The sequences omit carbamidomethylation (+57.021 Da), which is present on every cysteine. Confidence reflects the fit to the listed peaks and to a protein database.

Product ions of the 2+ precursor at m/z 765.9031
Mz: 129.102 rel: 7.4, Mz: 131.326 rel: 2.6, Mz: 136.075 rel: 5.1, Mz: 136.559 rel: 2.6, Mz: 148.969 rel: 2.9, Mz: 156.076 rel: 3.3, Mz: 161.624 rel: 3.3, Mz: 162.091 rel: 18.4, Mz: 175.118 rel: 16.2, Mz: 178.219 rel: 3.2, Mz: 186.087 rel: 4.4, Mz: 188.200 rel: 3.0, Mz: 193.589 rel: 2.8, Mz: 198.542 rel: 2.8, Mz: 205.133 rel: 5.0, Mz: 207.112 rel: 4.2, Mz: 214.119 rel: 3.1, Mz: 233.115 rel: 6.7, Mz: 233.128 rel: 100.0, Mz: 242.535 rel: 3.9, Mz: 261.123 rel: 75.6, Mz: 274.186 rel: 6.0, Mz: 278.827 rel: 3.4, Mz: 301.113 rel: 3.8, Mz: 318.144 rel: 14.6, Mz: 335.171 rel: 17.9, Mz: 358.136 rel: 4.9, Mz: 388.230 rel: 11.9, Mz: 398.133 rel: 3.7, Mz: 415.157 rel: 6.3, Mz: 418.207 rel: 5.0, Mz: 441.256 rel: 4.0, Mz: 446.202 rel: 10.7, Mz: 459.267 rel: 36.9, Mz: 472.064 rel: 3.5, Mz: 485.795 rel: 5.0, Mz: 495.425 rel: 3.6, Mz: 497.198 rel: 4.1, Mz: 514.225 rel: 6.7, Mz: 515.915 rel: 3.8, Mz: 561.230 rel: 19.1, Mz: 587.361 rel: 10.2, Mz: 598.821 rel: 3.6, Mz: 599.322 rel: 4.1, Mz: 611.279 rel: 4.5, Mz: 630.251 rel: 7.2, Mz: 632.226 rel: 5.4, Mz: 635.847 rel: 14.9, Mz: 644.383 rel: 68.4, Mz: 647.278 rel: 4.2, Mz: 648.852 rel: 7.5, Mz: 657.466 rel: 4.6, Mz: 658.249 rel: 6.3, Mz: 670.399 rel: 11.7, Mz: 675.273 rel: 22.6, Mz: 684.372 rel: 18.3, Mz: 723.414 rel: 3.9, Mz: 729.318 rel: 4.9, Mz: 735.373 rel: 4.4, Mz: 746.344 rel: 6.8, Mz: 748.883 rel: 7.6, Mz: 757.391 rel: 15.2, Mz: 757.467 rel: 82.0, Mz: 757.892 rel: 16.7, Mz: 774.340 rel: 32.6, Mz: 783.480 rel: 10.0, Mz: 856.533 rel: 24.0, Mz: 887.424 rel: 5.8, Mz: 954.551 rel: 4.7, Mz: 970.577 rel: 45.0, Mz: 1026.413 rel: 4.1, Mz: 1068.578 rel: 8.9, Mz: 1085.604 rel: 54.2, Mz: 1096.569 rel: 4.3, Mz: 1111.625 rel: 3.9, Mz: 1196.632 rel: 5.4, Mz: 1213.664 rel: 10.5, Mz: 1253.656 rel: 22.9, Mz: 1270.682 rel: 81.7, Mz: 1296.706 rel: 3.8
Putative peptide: (+26.02)-YAGQDNVLGKANVR, 55%; or none of these, 45%
Observed mass: 1529.792 Da
Annotated peaks: 175.118 y1 | 274.186 y2 | 388.230 y3 | 459.267 y4 | 587.361 y5 | 644.383 y6 | 757.467 y7 | 856.533 y8 | 970.577 y9 | 485.795 y9(2+) | 1085.604 y10 | 1213.664 y11 | 1270.682 y12 | 635.847 y12(2+) | 261.123 b2 | 318.144 b3 | 446.202 b4 | 561.230 b5 | 675.273 b6 | 774.340 b7 | 887.424 b8 | 441.256 y4-H2O | 1068.578 y10-NH3 | 1196.632 y11-NH3 | 598.821 y11-NH3(2+) | 1253.656 y12-NH3 | 658.249 b6-NH3 | 162.091 a1 | 233.128 a2 | 418.207 a4 | 647.278 a6 | 746.344 a7 | 757.391 p-NH3(2+) | 186.087 GQ internal | 214.119 NV internal | 301.113 GQD internal | 358.136 QDN internal | 415.157 GQDN internal | 136.075 immonium Y | 599.322 y11-NH3(2+) iso1 | 757.892 p-NH3(2+) iso1

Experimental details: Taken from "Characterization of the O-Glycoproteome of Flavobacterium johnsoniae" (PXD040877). The specimen is from Flavobacterium johnsoniae UW101. Recorded for this sample: strain: UW101; extract: SDS-PAGE gel bands, trypsin digest. Proteins were cut into peptides with trypsin. The spectra were recorded on Orbitrap Fusion Lumos.